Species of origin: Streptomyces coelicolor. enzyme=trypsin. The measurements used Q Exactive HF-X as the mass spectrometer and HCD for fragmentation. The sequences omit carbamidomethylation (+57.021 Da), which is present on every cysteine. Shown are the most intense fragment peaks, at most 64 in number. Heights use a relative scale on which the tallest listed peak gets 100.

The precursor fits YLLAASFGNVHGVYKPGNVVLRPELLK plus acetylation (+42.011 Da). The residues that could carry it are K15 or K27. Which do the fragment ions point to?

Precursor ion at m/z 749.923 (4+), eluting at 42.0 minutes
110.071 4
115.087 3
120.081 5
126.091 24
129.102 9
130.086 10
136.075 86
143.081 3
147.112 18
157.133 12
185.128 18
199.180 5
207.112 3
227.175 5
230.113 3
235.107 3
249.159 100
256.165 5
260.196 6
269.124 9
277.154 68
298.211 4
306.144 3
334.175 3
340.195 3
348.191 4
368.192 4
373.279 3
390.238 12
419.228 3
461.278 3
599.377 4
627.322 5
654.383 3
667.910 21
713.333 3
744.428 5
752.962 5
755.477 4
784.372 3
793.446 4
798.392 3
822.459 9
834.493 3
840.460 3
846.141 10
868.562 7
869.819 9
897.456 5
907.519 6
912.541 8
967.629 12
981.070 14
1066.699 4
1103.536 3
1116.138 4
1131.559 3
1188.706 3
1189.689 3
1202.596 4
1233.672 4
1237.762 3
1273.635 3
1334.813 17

The signal assigned to y(1) at 147.112, y(12)(2+) at 667.910 and y(12) at 1334.813 is compatible with K15 and not with K27. The modification sits at K15, so the peptide is YLLAASFGNVHGVYK[Acetyl]PGNVVLRPELLK.

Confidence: firm, 99%
Interpreted peaks: immonium H = 110.071, internal-AA-28 = 115.087, immonium F = 120.081, immonium K(ac)-17 = 126.091, y(1)-18 = 129.102, y(1)-17 = 130.086, immonium Y = 136.075, internal-AA = 143.081, y(1) = 147.112, internal-LA-28 = 157.133, internal-LA = 185.128, internal-LL-28 = 199.180, internal-SF-28 = 207.112, internal-LL = 227.175, internal-AAS = 230.113, internal-SF = 235.107, a(2) = 249.159, internal-LAA = 256.165, y(2) = 260.196, internal-PGN = 269.124, b(2) = 277.154, internal-LLA = 298.211, internal-ASF = 306.144, internal-YK[Acetyl] = 334.175, internal-PGNV = 368.192, y(3) = 373.279, b(3) = 390.238, b(4) = 461.278, y(5) = 599.377, y(17)(3+) = 654.383, y(12)(2+) = 667.910, y(20)(3+) = 744.428, y(13)(2+) = 752.962, y(6) = 755.477, y(21)(3+) = 793.446, y(22)(3+) = 822.459, y(14)(2+) = 834.493, y(23)(3+) = 846.141, y(7) = 868.562, y(24)(3+) = 869.819, y(25)(3+) = 907.519, y(16)(2+) = 912.541, y(8) = 967.629, y(17)(2+) = 981.070, y(9) = 1066.699, y(20)(2+) = 1116.138, y(11) = 1237.762, y(12) = 1334.813